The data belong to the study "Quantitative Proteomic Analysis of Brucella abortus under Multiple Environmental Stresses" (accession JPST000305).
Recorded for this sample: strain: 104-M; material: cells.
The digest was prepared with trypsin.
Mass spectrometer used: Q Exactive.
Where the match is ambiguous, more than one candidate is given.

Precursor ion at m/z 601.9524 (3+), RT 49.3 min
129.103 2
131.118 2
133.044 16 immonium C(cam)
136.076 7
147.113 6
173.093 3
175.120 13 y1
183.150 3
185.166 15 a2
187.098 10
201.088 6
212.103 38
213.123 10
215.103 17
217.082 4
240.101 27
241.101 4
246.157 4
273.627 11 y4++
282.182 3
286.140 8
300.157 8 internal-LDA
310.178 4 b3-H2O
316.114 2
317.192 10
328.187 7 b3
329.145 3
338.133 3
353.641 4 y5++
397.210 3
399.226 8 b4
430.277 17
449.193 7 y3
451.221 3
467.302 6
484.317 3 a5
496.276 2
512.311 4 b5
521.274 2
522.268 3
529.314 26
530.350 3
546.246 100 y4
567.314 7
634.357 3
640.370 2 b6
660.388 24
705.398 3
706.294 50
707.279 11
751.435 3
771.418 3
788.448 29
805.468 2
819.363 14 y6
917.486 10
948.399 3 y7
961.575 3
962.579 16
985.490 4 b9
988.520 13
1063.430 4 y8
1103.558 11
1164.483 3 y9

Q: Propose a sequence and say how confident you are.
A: VLDALQTDELC[Carbamidomethyl]PC[Carbamidomethyl]NR
Match probability: 98%
Competing matches: none
Probable co-eluting peptide: VDAEQMVLAAR/2 at m/z 601.82, with b2 215.10, y2 246.16, b3 286.14, y3 317.19, y4 430.28, y6 660.39, y7 788.45, y8 917.49, y10 1103.56